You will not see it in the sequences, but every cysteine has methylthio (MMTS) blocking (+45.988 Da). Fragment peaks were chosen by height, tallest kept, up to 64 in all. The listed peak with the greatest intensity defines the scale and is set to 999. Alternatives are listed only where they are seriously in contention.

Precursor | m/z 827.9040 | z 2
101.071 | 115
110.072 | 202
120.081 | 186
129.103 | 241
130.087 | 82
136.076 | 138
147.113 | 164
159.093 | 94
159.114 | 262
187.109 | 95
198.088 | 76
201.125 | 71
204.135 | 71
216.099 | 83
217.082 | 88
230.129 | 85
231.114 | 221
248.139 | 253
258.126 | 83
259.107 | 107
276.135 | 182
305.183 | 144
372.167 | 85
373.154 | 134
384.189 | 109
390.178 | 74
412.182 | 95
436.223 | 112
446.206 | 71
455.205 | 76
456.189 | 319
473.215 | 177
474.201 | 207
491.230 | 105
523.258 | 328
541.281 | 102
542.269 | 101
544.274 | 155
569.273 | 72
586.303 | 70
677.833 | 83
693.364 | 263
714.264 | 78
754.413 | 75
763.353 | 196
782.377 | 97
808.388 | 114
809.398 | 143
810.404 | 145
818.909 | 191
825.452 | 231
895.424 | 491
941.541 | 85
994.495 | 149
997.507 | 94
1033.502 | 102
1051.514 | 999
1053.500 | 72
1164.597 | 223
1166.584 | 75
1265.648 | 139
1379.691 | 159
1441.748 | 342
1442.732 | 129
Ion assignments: 147.113 y1; 305.183 y3; 436.223 y4; 523.258 y5; 693.364 y7; 808.388 y8; 895.424 y9; 994.495 y10; 1051.514 y11; 1164.597 y12; 1265.648 y13; 1379.691 y14; 276.135 b2; 390.178 b3; 491.230 b4; 129.103 y1-18; 130.087 y1-17; 1033.502 y11-18; 258.126 b2-18; 259.107 b2-17; 372.167 b3-18; 373.154 b3-17; 473.215 b4-18; 474.201 b4-17; 586.303 b5-18; 101.071 a1; 248.139 a2; 818.909 p-18(2+); 159.114 internal VS-28; 187.109 internal VS; 198.088 internal NT-18; 201.125 internal IS; 216.099 internal NT; 120.081 immonium F
First choice: QFNTIGVSDGISMGTK
Est. probability: 0.90
Elemental formula: C70H115N19O25S
Monoisotopic mass: 1653.8032 Da
Error: -5.9 ppm
Share of listed intensity explained: 62%
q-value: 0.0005
Neutral mass: 1653.793 Da
Order not shown by the fragments: Q1-F2, G10-I11, G14-T15

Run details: Species of origin: Saccharomyces cerevisiae. Experimental condition: material: mitochondria; method: Orbitrap Exploris 480, DDA positive mode. Enzyme: trypsin.